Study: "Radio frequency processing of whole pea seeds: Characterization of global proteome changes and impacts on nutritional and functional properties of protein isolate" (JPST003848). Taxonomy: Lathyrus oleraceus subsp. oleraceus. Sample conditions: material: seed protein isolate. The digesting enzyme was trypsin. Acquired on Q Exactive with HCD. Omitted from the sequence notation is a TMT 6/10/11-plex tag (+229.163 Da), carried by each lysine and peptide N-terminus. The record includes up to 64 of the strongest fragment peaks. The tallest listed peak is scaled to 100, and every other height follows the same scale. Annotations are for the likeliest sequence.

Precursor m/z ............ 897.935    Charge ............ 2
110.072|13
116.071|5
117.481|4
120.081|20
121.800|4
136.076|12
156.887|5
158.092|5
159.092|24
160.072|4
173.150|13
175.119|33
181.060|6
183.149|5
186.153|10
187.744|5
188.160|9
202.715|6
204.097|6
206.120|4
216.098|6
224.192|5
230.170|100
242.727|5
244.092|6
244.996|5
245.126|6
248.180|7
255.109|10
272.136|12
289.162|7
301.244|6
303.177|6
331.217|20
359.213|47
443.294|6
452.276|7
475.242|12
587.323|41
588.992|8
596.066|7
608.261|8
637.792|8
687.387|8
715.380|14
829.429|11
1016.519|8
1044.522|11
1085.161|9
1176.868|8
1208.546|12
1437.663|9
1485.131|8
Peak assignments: y1 +R at 175.119, y2 +N at 289.162, y3 +W at 475.242, y9 at 1208.546, b1 +E at 359.213, b3 +LD at 587.323, b4 +Q at 715.380, b5 +N at 829.429, b7 +TN at 1044.522, y1-NH3 at 158.092, y2-NH3 at 272.136, a1 at 331.217, a4 at 687.387, a7 at 1016.519, internal NT at 216.098, internal DQ at 244.092, immonium F at 120.081, immonium W at 159.092, intact tag at 230.170
Proposed peptide: ELDQNTNFEWNR
Estimated confidence: 0.99
Next best: none found
Elemental formula: C75[13C]4H116N21[15N]O26
Calculated mass: 1793.8536 Da
Bond coverage: 8 of 11
Source protein: Ubiquitin carboxyl-terminal hydrolase (KIW84_056941, A0A9D5AN76)
Observed mass: 1793.855 Da